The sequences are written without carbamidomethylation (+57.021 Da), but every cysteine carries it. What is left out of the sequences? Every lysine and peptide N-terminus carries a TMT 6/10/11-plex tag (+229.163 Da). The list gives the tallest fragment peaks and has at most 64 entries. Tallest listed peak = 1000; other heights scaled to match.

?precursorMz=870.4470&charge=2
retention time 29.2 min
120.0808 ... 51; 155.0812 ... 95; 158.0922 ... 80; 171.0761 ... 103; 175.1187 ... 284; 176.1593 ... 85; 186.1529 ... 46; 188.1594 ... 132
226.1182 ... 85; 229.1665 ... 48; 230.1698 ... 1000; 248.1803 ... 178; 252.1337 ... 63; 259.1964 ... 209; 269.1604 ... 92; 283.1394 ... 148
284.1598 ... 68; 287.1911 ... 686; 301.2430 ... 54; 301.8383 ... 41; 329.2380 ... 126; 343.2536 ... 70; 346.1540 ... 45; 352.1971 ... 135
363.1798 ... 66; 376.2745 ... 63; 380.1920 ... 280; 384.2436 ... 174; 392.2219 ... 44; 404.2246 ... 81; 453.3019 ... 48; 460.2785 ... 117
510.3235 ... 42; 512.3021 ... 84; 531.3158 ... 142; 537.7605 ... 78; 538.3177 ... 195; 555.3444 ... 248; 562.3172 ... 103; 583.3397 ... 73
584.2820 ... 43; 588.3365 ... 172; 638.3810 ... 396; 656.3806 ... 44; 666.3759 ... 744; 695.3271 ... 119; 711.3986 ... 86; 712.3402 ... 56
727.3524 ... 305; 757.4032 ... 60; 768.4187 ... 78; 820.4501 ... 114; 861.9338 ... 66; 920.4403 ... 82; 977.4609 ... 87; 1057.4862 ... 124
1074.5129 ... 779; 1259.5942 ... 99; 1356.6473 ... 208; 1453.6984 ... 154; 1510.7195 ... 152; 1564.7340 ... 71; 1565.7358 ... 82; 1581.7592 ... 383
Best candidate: GPPGQPGPQGFQGMR
ID confidence: almost certain, 99%
Theoretical neutral mass: 1738.8776 Da | Precursor mass error: +1.1 ppm | Backbone bonds with an ion: 10 of 14 | Precursor neutral mass: 1738.879 Da | Peptide ends: one end was not made by the enzyme
Fragment matches: 230.1698 is whole tag, 1074.5129 is y10, 666.3759 is b5, 287.1911 is b1, 638.3810 is a5, 727.3524 is y14^2, 175.1187 is y1, 380.1920 is int PPGQ, 259.1964 is a1, 1356.6473 is y13, 538.3177 is b4, 384.2436 is b2, 1453.6984 is y14, 283.1394 is int PGQ, 1057.4862 is y10-NH3, 695.3271 is y6, 820.4501 is b7, 1259.5942 is y12, 155.0812 is int PG, 977.4609 is y9, 226.1182 is int QP, 920.4403 is y8, 158.0922 is y1-NH3, 537.7605 is y10^2, 363.1798 is y3, 861.9338 is prec-NH3^2, 252.1337 is int PPG, 120.0808 is immonium F, 453.3019 is a3, 346.1540 is y3-NH3, 584.2820 is int PGPQGF, 510.3235 is a4

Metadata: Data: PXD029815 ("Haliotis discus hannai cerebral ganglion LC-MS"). The analysed material came from Haliotis discus hannai. Recorded for this sample: run type: fraction series; material: cerebral ganglion; time of day: 00:00 (group D) and 12:00 (group L) mixed in TMT set. The peptides come from proteins digested with trypsin. Fragment spectra were generated by HCD and measured on LTQ FT.